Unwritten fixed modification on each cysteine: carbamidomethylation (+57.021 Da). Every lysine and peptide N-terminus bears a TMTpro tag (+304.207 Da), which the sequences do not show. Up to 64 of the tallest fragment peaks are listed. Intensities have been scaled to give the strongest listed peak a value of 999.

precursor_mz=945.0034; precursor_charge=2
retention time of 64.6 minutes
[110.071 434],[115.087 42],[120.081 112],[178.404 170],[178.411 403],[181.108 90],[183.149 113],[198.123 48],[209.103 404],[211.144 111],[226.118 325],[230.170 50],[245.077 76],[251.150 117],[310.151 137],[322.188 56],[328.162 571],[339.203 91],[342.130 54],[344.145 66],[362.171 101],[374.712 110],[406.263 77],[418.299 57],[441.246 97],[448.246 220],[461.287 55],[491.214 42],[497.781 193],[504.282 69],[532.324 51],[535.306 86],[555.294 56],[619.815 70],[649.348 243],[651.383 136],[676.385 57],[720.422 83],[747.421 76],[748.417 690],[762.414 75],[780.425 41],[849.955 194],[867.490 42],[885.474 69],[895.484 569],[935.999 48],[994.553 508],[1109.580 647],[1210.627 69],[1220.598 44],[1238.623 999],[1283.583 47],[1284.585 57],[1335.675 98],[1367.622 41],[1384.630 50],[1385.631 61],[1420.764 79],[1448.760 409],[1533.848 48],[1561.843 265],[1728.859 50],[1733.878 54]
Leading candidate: TENVFVDEPLIHAT - very high, 99%
Theoretical neutral mass: 1887.9903 Da | Share of listed intensity explained: 77% | Source protein: Kinectin (KTN1, Q86UP2) | Protein positions: 218-231 | Taxon: Homo sapiens | Observed mass: 1887.992 Da | Residues the ladder does not order: none
Explained peaks:
110.071: imm(H)
120.081: imm(F)
181.108: internal HA-CO
183.149: internal PL-CO
209.103: internal HA
211.144: internal PL
245.077: internal DE
251.150: internal IH
310.151: y3-H2O
322.188: internal IHA
328.162: y3
342.130: internal DEP
344.145: internal VDE
362.171: internal FVD
406.263: b1
441.246: y4
461.287: internal PLIH
491.214: internal FVDE
532.324: internal PLIHA
535.306: b2
649.348: b3
651.383: y6
720.422: a4
748.417: b4
762.414: y7-H2O
780.425: y7
849.955: b12++
867.490: a5
885.474: b13++
895.484: b5
935.999: precursor-H2O++
994.553: b6
1109.580: b7
1210.627: a8
1238.623: b8
1335.675: b9
1420.764: a10
1448.760: b10
1533.848: a11
1561.843: b11

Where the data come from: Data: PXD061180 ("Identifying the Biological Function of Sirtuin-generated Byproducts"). Sample species: Homo sapiens. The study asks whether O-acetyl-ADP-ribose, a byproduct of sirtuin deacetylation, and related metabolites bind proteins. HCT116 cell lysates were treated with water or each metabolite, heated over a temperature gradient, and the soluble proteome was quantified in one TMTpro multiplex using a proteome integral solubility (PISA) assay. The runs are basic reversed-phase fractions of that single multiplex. Conditions of this sample: strain: HCT116; material: cell lysate; extract: soluble fraction after 48-58 °C heat gradient; multiplexed treatments: water control, O-acetyl-ADP-ribose, ADP-ribose, nicotinamide, NAD, AMP (1 mM each). Proteolysis: trypsin. Setup: Orbitrap Fusion Lumos, HCD.